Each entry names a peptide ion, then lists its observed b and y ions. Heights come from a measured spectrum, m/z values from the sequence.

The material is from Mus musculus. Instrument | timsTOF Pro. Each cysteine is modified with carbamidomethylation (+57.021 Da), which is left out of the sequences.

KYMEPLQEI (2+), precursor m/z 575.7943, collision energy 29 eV
552.249   999 [b(4)]
890.444   960 [b(7)]
1019.487   934 [b(8)]
762.385   545 [b(6)]
599.340   541 [y(5)]
389.203   493 [y(3)]
649.301   489 [b(5)]
423.206   428 [b(3)]
728.383   96 [y(6)]

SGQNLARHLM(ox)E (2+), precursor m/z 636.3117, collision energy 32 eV
864.443   999 [b(8)]
772.377   886 [y(6)]
545.239   816 [y(4)]
701.340   816 [y(5)]
999.504   802 [y(8)]
885.461   746 [y(7)]
500.246   661 [b(5)]
387.162   619 [b(4)]
977.528   619 [b(9)]
727.385   605 [b(7)]
295.096   211 [y(2)]

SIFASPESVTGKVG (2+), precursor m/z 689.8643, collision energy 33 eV
419.229   999 [b(4)]
506.261   805 [b(5)]
873.468   666 [y(9)]
348.192   629 [b(3)]
918.457   592 [b(9)]
819.388   564 [b(8)]
1019.504   555 [b(10)]
960.500   537 [y(10)]
1031.537   537 [y(11)]
647.372   462 [y(7)]
603.314   453 [b(6)]
461.272   435 [y(5)]
560.340   370 [y(6)]
360.224   324 [y(4)]
776.415   287 [y(8)]

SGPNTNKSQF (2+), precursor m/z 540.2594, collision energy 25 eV
699.342   999 [b(7)]
381.177   986 [y(3)]
356.156   818 [b(4)]
457.204   818 [b(5)]
623.315   545 [y(5)]
838.405   324 [y(7)]
724.362   285 [y(6)]
786.374   143 [b(8)]
509.272   117 [y(4)]

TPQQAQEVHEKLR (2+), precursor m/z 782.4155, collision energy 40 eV
455.225   999 [b(4)]
783.363   738 [b(7)]
327.166   714 [b(3)]
654.321   701 [b(6)]
1038.569   654 [y(8)]
416.298   595 [y(3)]
682.399   559 [y(5)]
910.510   440 [y(7)]
545.341   333 [y(4)]
781.468   285 [y(6)]
882.432   155 [b(8)]
526.262   107 [b(5)]
1019.490   107 [b(9)]

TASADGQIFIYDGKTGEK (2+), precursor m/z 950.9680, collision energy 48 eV
331.161   999 [b(4)]
333.177   878 [y(3)]
1004.505   864 [b(10)]
434.225   797 [y(4)]
619.341   661 [y(6)]
631.268   635 [b(7)]
734.368   635 [y(7)]
891.421   554 [b(9)]
744.352   526 [b(8)]
1010.515   338 [y(9)]
897.431   283 [y(8)]